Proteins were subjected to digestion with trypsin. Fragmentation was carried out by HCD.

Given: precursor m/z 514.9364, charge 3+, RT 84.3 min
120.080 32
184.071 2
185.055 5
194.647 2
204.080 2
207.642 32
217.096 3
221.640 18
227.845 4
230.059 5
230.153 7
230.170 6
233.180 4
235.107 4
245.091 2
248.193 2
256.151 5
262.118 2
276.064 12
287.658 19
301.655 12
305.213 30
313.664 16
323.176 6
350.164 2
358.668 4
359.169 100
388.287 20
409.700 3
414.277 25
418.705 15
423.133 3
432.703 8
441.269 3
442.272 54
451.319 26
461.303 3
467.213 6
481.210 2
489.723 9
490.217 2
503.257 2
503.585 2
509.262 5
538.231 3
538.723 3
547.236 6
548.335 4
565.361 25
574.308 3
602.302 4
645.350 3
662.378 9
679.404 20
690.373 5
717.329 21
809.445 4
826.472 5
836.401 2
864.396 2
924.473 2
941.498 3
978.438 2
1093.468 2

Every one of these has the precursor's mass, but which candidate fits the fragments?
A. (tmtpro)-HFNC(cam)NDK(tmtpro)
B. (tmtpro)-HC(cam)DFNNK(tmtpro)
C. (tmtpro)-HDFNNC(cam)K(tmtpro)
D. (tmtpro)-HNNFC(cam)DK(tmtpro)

B, that is, (tmtpro)-HC(cam)DFNNK(tmtpro).

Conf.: secure
Fragment annotation: b3^2 = 359.169, b1 = 442.272, immonium F = 120.080, cleaved tag = 305.213, y1 = 451.319, y2 = 565.361, a1 = 414.277, b3 = 717.329, y3 = 679.404, b1^2 = 221.640, internal-C(cam)D = 276.064, b2^2 = 301.655, y3-NH3 = 662.378, b5^2 = 489.723, b4^2 = 432.703, precursor-NH3^3 = 509.262, y4 = 826.472, b2 = 602.302, y2-NH3 = 548.335, y4-NH3 = 809.445, y5 = 941.498, internal-C(cam)DF = 423.133, a2 = 574.308, b6-NH3^2 = 538.231, b5-NH3^2 = 481.210, a4 = 836.401, internal-FN = 262.118, b3-H2O^2 = 350.164, y5-NH3 = 924.473, b5 = 978.438, b4 = 864.396